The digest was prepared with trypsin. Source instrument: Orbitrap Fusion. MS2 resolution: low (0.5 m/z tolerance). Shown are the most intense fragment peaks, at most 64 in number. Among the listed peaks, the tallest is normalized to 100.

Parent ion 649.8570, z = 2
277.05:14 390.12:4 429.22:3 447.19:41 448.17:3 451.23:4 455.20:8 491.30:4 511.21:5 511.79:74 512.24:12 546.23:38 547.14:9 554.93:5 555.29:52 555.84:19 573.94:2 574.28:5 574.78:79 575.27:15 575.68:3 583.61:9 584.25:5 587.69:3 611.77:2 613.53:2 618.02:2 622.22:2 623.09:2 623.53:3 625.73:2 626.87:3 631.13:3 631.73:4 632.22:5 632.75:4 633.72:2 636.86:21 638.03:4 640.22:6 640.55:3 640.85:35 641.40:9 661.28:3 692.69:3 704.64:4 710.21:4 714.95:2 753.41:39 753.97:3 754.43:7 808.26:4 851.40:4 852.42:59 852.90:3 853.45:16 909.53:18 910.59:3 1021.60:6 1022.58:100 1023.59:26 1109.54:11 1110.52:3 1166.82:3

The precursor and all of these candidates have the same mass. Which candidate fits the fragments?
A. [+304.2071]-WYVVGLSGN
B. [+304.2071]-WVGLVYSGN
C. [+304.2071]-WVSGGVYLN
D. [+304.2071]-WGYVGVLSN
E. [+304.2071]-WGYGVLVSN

A fits best.

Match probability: 0.99
Matched peaks: y3 277.05 | y4 390.12 | y5-18 429.22 | y5 447.19 | y5 M+1 448.17 | b1 491.30 | y6 546.23 | y6 M+1 547.14 | precursor-18^2 640.85 | b3 753.41 | b4 852.42 | b5 909.53 | b5 M+1 910.59 | b6 1022.58 | b6 M+1 1023.59 | b7 1109.54 | b7 M+1 1110.52